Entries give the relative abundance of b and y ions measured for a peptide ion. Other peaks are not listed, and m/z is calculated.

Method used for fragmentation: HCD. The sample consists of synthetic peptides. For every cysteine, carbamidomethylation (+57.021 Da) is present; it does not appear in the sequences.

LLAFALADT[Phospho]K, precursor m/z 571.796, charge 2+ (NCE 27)
(147.113,16.0%) <y1>
(227.175,63.0%) <b2>
(298.213,19.0%) <b3>
(514.191,10.0%) <y4>
(516.318,7.0%) <b5>
(627.275,18.0%) <y5>
(698.312,25.0%) <y6>
(845.380,35.0%) <y7>
(916.418,100.0%) <y8>
(1029.502,13.0%) <y9>

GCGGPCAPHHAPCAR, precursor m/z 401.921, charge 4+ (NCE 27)
(175.119,2.0%) <y1>
(218.059,16.0%) <b2>
(246.156,2.0%) <y2>
(252.123,9.0%) <y4++>
(275.081,3.0%) <b3>
(287.642,2.0%) <y5++>
(315.821,6.0%) <y8+++>
(332.102,3.0%) <b4>
(356.171,21.0%) <y6++>
(406.187,5.0%) <y3>
(424.701,25.0%) <y7++>
(425.194,100.0%) <y11+++>
(444.201,15.0%) <y12+++>
(463.208,8.0%) <y13+++>
(473.227,41.0%) <y8++>
(503.239,42.0%) <y4>
(508.746,22.0%) <y9++>
(574.277,27.0%) <y5>
(588.761,42.0%) <y10++>
(637.287,32.0%) <y11++>
(665.798,1.0%) <y12++>
(711.336,25.0%) <y6>
(848.394,2.0%) <y7>
(945.447,4.0%) <y8>

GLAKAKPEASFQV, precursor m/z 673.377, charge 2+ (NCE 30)
(118.086,6.0%) <y1>
(171.113,54.0%) <b2>
(242.150,27.0%) <b3>
(246.145,69.0%) <y2>
(370.245,19.0%) <b4>
(393.213,21.0%) <y3>
(441.282,50.0%) <b5>
(477.274,14.0%) <b10++>
(480.245,7.0%) <y4>
(550.809,38.0%) <b11++>
(552.806,7.0%) <y10++>
(569.377,37.0%) <b6>
(588.325,11.0%) <y11++>
(614.838,100.0%) <b12++>
(777.378,46.0%) <y7>
(795.472,20.0%) <b8>
(866.509,29.0%) <b9>
(905.473,18.0%) <y8>
(953.541,38.0%) <b10>
(976.510,31.0%) <y9>
(1100.610,86.0%) <b11>
(1104.605,7.0%) <y10>

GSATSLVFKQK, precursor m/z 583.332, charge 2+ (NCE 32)
(145.061,21.0%) <b2>
(147.113,22.0%) <y1>
(216.098,9.0%) <b3>
(275.171,34.0%) <y2>
(317.146,25.0%) <b4>
(381.747,6.0%) <y6++>
(403.266,37.0%) <y3>
(404.178,5.0%) <b5>
(425.263,17.0%) <y7++>
(475.787,40.0%) <y8++>
(511.306,32.0%) <y9++>
(517.262,9.0%) <b6>
(550.335,90.0%) <y4>
(554.822,12.0%) <y10++>
(649.403,87.0%) <y5>
(762.487,56.0%) <y6>
(849.519,100.0%) <y7>
(891.493,1.0%) <b9>
(950.567,54.0%) <y8>
(1019.552,10.0%) <b10>
(1021.604,17.0%) <y9>

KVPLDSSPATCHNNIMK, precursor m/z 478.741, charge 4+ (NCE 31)
(147.113,40.0%) <y1>
(228.171,10.0%) <b2>
(278.153,18.0%) <y2>
(325.223,10.0%) <b3>
(395.855,62.0%) <y10+++>
(438.307,12.0%) <b4>
(458.710,8.0%) <y7++>
(509.234,16.0%) <y8++>
(544.752,27.0%) <y9++>
(545.603,7.0%) <b15+++>
(553.334,22.0%) <b5>
(593.279,100.0%) <y10++>
(619.323,14.0%) <y5>
(636.795,10.0%) <y11++>
(640.366,13.0%) <b6>
(680.311,10.0%) <y12++>
(727.398,4.0%) <b7>
(756.382,12.0%) <y6>
(916.413,8.0%) <y7>
(1017.460,10.0%) <y8>

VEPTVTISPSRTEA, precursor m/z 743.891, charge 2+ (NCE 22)
(229.118,8.0%) <b2>
(427.219,2.0%) <b4>
(526.287,5.0%) <b5>
(627.335,3.0%) <b6>
(629.836,100.0%) <y12++>
(660.331,10.0%) <y6>
(694.357,2.0%) <y13++>
(699.367,3.0%) <b13++>
(740.419,5.0%) <b7>
(747.363,19.0%) <y7>
(827.451,2.0%) <b8>
(860.447,6.0%) <y8>
(961.495,16.0%) <y9>
(1060.563,3.0%) <y10>
(1258.664,7.0%) <y12>

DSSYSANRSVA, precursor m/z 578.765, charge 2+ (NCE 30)
(189.123,6.0%) <y2>
(203.066,20.0%) <b2>
(290.098,11.0%) <b3>
(432.257,4.0%) <y4>
(434.220,3.0%) <y8++>
(441.191,3.0%) <b8++>
(453.162,2.0%) <b4>
(477.736,1.0%) <y9++>
(484.707,6.0%) <b9++>
(521.252,1.0%) <y10++>
(534.241,1.0%) <b10++>
(540.194,3.0%) <b5>
(546.299,20.0%) <y5>
(617.337,36.0%) <y6>
(704.369,100.0%) <y7>
(867.432,30.0%) <y8>
(881.375,4.0%) <b8>
(954.464,16.0%) <y9>
(968.407,13.0%) <b9>
(1067.475,1.0%) <b10>

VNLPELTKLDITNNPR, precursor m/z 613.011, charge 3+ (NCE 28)
(214.119,58.0%) <b2>
(272.172,2.0%) <y2>
(327.203,16.0%) <b3>
(500.258,2.0%) <y4>
(535.801,1.0%) <y9++>
(586.325,2.0%) <y10++>
(601.305,5.0%) <y5>
(642.867,4.0%) <y11++>
(707.388,6.0%) <y12++>
(714.389,2.0%) <y6>
(755.915,100.0%) <y13++>
(812.457,18.0%) <y14++>
(829.416,3.0%) <y7>
(869.478,8.0%) <y15++>
(942.500,2.0%) <y8>

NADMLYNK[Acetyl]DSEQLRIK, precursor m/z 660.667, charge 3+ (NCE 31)
(147.113,18.0%) <y1>
(186.087,52.0%) <b2>
(260.197,8.0%) <y2>
(301.114,18.0%) <b3>
(416.298,14.0%) <y3>
(432.155,4.0%) <b4>
(529.382,10.0%) <y4>
(579.828,11.0%) <y9++>
(636.849,40.0%) <y10++>
(657.441,16.0%) <y5>
(718.381,100.0%) <y11++>
(774.923,52.0%) <y12++>
(786.483,4.0%) <y6>
(840.443,37.0%) <y13++>
(873.515,40.0%) <y7>
(897.956,70.0%) <y14++>
(933.475,16.0%) <y15++>
(988.542,35.0%) <y8>
(1158.648,24.0%) <y9>
(1272.691,25.0%) <y10>
(1435.754,15.0%) <y11>

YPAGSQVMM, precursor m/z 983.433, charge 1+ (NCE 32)
(261.123,76.0%) <b2>
(281.099,19.0%) <y2>
(332.160,42.0%) <b3>
(389.182,44.0%) <b4>
(476.214,40.0%) <b5>
(604.273,86.0%) <b6>
(703.341,100.0%) <b7>
(820.369,46.0%) <y8>
(834.381,28.0%) <b8>

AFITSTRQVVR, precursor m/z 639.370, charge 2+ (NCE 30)
(175.119,100.0%) <y1>
(219.113,55.0%) <b2>
(274.187,4.0%) <y2>
(332.197,14.0%) <b3>
(373.256,3.0%) <y3>
(379.735,4.0%) <y6++>
(433.245,7.0%) <b4>
(453.246,7.0%) <b8++>
(473.775,4.0%) <y8++>
(501.314,9.0%) <y4>
(502.780,5.0%) <b9++>
(530.317,12.0%) <y9++>
(603.851,4.0%) <y10++>
(621.324,33.0%) <b6>
(777.425,5.0%) <b7>
(905.484,11.0%) <b8>
(1004.552,16.0%) <b9>
(1059.627,4.0%) <y9>
(1103.621,61.0%) <b10>

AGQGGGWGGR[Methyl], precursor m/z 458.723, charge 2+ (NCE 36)
(129.066,23.0%) <b2>
(189.135,16.0%) <y1>
(246.156,7.0%) <y2>
(257.124,6.0%) <b3>
(303.178,56.0%) <y3>
(314.146,2.0%) <b4>
(489.257,20.0%) <y4>
(546.278,18.0%) <y5>
(603.300,33.0%) <y6>
(660.321,100.0%) <y7>
(788.380,3.0%) <y8>
(845.401,1.0%) <y9>

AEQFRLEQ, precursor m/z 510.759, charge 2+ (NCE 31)
(147.076,36.0%) <y1>
(201.087,37.0%) <b2>
(329.146,6.0%) <b3>
(476.214,2.0%) <b4>
(545.304,20.0%) <y4>
(632.315,15.0%) <b5>
(692.373,66.0%) <y5>
(745.399,5.0%) <b6>
(820.431,100.0%) <y6>
(874.442,30.0%) <b7>
(949.474,7.0%) <y7>